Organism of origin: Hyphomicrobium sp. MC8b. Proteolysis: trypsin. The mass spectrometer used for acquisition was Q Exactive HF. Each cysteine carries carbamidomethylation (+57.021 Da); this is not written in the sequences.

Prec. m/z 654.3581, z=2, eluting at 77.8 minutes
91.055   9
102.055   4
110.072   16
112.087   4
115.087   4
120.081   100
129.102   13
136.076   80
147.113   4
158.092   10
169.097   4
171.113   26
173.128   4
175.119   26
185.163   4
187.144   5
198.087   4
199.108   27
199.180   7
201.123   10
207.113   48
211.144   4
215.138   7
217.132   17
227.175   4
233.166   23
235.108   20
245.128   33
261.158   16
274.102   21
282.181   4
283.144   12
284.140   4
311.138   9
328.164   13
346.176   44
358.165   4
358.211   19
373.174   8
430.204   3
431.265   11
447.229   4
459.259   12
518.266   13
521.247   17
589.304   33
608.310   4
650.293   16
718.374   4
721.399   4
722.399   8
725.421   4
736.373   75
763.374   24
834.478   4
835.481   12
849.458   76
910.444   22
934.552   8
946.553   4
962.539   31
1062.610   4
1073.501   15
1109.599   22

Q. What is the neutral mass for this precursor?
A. Taking the proton mass 1.00728 off the m/z and then multiplying by 2 gives 1306.702 Da.

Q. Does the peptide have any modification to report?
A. None.

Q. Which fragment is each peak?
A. 175.119: y1 +R, 447.229: y5, 518.266: y6 +A, 589.304: y7 +A, 736.373: y8 +F, 849.458: y9 +L, 962.539: y10 +I, 1109.599: y11 +F, 199.108: b2 +TP, 346.176: b3 +F, 459.259: b4 +I, 158.092: y1-NH3, 430.204: y5-NH3, 328.164: b3-H2O, 171.113: a2, 431.265: a4, 199.180: int. IL-CO, 217.132: int. PF-CO, 227.175: int. IL, 233.166: int. FI-CO, 245.128: int. PF, 261.158: int. FI, 358.211: int. PFI, 112.087: imm. R-NH3, 120.081: imm. F

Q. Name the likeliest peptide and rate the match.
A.
1. TPFILFAASGGAR (99%)

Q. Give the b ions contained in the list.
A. b2, b3 and b4.

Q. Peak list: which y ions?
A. y1, y5, y6, y7, y8, y9, y10 and y11.

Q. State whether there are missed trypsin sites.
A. None were missed.

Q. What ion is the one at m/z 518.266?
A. m/z 518.266 = y6; the last 6 residues (ASGGAR), charge 1+.